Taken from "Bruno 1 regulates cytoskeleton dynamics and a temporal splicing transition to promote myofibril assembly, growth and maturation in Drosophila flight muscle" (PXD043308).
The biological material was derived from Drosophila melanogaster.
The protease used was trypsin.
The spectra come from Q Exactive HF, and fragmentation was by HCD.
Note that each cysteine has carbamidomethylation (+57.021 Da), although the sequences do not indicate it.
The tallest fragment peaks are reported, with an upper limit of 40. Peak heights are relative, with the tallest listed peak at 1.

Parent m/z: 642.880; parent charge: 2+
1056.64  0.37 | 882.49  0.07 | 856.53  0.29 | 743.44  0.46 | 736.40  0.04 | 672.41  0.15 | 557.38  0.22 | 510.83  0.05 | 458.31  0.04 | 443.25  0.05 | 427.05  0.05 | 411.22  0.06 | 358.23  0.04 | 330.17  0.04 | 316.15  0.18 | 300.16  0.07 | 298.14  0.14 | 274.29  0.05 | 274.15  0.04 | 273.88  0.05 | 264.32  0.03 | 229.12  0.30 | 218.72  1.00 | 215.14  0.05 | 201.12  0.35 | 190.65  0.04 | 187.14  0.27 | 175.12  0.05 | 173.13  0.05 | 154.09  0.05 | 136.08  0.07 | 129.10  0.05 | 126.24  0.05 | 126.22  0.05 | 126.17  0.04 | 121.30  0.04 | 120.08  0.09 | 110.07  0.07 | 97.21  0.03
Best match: VESLIADVLLGR
P(correct): 99%
Modifications: none
Chemical formula: C57H101N15O18
Intensity explained: 54%
Cleavages seen: 8 of 11
From protein: Fat-body protein 1 (Fbp1, Q04691)
Location: 712-723
Precursor neutral mass: 1283.745 Da
Peaks accounted for:
* 175.12 = y1
* 458.31 = y4
* 557.38 = y5
* 672.41 = y6
* 743.44 = y7
* 856.53 = y8
* 1056.64 = y10
* 229.12 = b2
* 316.15 = b3
* 298.14 = b3-18
* 411.22 = b4-18
* 201.12 = a2
* 300.16 = IAD internal
* 330.17 = ESL internal
* 443.25 = ESLI internal